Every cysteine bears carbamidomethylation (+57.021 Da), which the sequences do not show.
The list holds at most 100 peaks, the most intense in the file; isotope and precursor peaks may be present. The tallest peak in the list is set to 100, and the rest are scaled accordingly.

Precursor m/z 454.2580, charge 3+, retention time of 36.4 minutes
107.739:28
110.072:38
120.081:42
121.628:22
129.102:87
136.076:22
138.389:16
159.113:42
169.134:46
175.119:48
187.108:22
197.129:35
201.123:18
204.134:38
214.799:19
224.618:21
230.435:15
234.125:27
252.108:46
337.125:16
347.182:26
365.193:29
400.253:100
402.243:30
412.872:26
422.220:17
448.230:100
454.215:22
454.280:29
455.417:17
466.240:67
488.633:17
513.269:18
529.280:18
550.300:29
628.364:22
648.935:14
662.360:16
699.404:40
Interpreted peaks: {"400.25": "y4", "448.23": "b4-H2O", "129.10": "y1-H2O", "466.24": "b4", "252.11": "b2", "169.13": "int(PV-CO)", "699.40": "y7", "110.07": "Imm-H", "204.13": "y2", "197.13": "int(PV)", "365.19": "b3", "347.18": "b3-H2O", "187.11": "y2-NH3", "628.36": "y6", "224.62": "b4-H2O(2+)", "662.36": "b6"}
Matches:
- HNITPVADLPVGK (high, 99%)
Molecular formula: C61H101N17O18
Error: +0.8 ppm
Protein match: Glucose-methanol-choline oxidoreductase N-terminal domain-containing protein (ASPBRDRAFT_134278, A0A1L9U9G4)
Protein's organism: Aspergillus brasiliensis
Residues whose order the peaks leave open: H1-N2, P5-V6, D8-L9, P10-V11, G12-K13

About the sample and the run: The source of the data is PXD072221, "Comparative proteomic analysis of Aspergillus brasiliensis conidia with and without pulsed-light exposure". Organism: Aspergillus brasiliensis CBS 101740. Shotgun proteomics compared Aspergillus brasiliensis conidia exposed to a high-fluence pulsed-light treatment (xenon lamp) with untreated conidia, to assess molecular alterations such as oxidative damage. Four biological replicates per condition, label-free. The sample: strain: CBS 101740; material: conidia; treatment: untreated control; dose: 0 J/cm2. Digest: trypsin. For these measurements the instrument was Q Exactive HF.